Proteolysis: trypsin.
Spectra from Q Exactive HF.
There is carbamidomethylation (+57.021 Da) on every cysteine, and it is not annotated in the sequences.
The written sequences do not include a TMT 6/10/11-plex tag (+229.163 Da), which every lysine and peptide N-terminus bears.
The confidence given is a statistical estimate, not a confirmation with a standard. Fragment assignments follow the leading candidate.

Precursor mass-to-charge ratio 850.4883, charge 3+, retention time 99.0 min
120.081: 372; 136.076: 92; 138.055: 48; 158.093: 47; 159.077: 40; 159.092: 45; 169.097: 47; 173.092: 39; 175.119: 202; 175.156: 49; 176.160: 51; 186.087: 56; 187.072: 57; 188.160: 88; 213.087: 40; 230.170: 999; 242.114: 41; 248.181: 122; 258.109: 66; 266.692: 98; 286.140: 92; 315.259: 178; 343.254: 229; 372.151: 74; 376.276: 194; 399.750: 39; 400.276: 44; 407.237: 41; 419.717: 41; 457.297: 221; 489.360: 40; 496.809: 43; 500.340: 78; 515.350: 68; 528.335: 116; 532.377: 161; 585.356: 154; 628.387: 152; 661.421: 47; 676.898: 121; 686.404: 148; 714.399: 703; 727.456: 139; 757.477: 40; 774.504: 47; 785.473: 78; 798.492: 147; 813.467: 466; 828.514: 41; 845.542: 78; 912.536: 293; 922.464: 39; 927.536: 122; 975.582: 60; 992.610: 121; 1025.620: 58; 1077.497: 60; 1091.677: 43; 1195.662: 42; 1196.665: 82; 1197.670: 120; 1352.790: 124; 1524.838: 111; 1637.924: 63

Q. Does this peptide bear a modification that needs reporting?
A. No reportable modification.

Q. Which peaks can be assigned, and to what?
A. 175.119 (y1); 532.377 (y2); 266.692 (y2^2); 661.421 (y3); 774.504 (y4); 845.542 (y5); 992.610 (y6); 496.809 (y6^2); 1091.677 (y7); 1352.790 (y10); 676.898 (y10^2); 1524.838 (y12); 1637.924 (y13); 343.254 (b1); 457.297 (b2); 528.335 (b3); 585.356 (b4); 714.399 (b5); 813.467 (b6); 912.536 (b7); 1025.620 (b8); 1197.670 (b10); 158.093 (y1-NH3); 515.350 (y2-NH3); 757.477 (y4-NH3); 828.514 (y5-NH3); 975.582 (y6-NH3); 315.259 (a1); 500.340 (a3); 686.404 (a5); 785.473 (a6); 159.077 (internal GE-CO); 186.087 (internal NA); 187.072 (internal GE); 258.109 (internal AGE); 286.140 (internal GEV); 372.151 (internal NAGE); 120.081 (F immonium); 230.170 (intact tag)

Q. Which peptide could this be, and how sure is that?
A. LNAGEVVIGDGGFVFALEKR
Confidence in the match: 0.99